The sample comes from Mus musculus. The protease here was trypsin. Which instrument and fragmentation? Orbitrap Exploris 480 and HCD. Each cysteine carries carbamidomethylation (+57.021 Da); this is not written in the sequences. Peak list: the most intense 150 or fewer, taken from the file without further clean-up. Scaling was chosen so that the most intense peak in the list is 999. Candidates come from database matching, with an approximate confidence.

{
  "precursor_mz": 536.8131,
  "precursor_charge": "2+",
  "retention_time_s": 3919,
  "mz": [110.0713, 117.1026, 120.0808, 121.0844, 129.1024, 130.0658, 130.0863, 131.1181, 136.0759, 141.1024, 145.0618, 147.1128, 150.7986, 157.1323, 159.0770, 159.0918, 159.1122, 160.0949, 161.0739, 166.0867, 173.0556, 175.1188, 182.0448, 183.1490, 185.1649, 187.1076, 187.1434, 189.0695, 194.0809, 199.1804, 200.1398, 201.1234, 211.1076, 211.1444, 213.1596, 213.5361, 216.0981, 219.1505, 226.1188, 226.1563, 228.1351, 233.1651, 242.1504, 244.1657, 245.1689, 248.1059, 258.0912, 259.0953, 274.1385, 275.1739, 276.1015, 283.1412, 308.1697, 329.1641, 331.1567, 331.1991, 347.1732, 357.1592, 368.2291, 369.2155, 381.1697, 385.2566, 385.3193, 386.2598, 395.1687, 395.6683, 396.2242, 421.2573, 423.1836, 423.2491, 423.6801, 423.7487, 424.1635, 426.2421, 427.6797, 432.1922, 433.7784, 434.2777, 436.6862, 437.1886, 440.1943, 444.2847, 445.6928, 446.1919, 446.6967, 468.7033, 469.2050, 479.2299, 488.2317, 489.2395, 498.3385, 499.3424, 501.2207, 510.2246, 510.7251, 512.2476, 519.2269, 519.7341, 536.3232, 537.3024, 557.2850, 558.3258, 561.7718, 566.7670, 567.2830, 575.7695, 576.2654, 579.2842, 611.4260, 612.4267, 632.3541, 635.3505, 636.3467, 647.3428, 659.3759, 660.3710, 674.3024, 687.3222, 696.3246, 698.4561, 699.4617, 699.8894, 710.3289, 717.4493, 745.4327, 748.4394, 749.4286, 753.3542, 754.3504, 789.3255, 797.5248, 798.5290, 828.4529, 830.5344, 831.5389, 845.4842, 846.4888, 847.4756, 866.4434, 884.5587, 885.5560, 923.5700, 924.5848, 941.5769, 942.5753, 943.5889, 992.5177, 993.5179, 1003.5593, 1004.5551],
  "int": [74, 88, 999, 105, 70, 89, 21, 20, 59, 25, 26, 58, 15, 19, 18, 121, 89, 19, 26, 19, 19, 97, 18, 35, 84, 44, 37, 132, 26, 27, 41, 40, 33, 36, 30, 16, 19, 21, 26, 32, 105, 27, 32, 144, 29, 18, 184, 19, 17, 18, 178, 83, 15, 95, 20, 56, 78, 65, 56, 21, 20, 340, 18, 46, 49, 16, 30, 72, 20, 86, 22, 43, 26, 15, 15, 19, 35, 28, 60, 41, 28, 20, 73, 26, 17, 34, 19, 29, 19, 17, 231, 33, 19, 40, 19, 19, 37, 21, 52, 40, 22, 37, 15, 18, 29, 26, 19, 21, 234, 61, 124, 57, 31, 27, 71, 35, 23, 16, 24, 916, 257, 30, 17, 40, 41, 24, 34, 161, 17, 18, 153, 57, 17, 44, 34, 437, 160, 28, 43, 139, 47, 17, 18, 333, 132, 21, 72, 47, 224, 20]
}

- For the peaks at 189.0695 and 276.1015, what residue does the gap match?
  The interval measures 87.0320 and matches serine (S), residue mass 87.0320.

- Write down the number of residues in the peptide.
  Its length is 10 residues.

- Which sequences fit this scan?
  1. MGSVSLIPLR (99%)

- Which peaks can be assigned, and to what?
  698.46 (y6), 385.26 (y3), 941.58 (y9), 699.46 (y6 13C), 611.43 (y5), 498.34 (y4), 258.09 (b3-H2O), 276.10 (b3), 797.52 (y7), 884.56 (y8), 189.07 (b2), 942.58 (y9 13C), 175.12 (y1), 357.16 (b4-H2O), 612.43 (y5 13C), 798.53 (y7 13C), 368.23 (y3-NH3), 885.56 (y8 13C), 386.26 (y3 13C), 433.78 (y8-H2O 2+), 499.34 (y4 13C), 434.28 (y8-H2O 2+ 13C), 161.07 (a2), 259.10 (b3-H2O 13C), 248.11 (a3), 923.57 (y9-H2O), 274.14 (SVS internal)
Apparently also in the isolation window: HGLIPNLLGEGTYAR/3 at m/z 537.63, with 308.17 (b3), 421.26 (b4), 632.35 (b6), 745.43 (b7), 753.35 (y7), 866.44 (y8)